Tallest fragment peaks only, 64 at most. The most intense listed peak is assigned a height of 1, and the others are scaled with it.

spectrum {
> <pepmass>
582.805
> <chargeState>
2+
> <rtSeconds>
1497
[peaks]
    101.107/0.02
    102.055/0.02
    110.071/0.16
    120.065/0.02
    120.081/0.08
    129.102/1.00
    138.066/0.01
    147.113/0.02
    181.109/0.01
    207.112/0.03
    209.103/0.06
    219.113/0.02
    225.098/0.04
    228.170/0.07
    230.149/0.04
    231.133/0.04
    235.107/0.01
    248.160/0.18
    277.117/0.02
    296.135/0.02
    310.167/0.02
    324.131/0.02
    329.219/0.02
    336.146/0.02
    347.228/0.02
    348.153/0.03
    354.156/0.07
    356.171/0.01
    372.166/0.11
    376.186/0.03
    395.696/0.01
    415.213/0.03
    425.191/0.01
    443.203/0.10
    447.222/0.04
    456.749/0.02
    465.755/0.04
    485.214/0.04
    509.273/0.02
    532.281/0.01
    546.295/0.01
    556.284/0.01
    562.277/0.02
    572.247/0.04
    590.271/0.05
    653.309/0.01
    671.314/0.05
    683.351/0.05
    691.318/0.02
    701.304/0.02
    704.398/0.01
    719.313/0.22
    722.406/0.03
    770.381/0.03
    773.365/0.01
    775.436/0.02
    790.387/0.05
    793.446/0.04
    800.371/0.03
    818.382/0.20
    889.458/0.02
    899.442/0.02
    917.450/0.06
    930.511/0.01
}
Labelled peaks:
y1 +T: 120.065
y2 +K: 248.160
y3 +V: 347.228
y6 +FEV: 722.406
y7 +A: 793.446
y8 +H: 930.511
y8++: 465.755
y9++ +S: 509.273
b2 +FS: 235.107
b3 +H: 372.166
b4 +A: 443.203
b5 +F: 590.271
b6 +E: 719.313
b7 +V: 818.382
b8 +V: 917.450
y1-H2O: 102.055
y2-H2O: 230.149
y2-NH3: 231.133
y3-H2O: 329.219
y6-H2O: 704.398
y7-H2O: 775.436
y8-H2O++: 456.749
b3-H2O: 354.156
b4-H2O: 425.191
b6-H2O: 701.304
b7-H2O: 800.371
b8-H2O: 899.442
a2: 207.112
a5: 562.277
a6: 691.318
a7: 790.387
a8: 889.458
internal HA-CO: 181.109
internal HA: 209.103
internal AF: 219.113
internal SH: 225.098
internal VK: 228.170
internal FE: 277.117
internal SHA: 296.135
internal AFE: 348.153
internal HAF: 356.171
internal FEV: 376.186
internal AFEV: 447.222
internal HAFE: 485.214
immonium K: 101.107
immonium H: 110.071
immonium F: 120.081
Peptide call: FSHAFEVVKT
ID confidence: 99%
Modifications: none
Elemental formula: C55H81N13O15
Calculated monoisotopic mass: 1163.5975 Da
Intensity explained: 62%
Bonds covered: 9 of 9
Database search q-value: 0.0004
Stretches of unproven order: none

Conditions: The protease here was trypsin. The mass spectrometer used for acquisition was Orbitrap Exploris 480.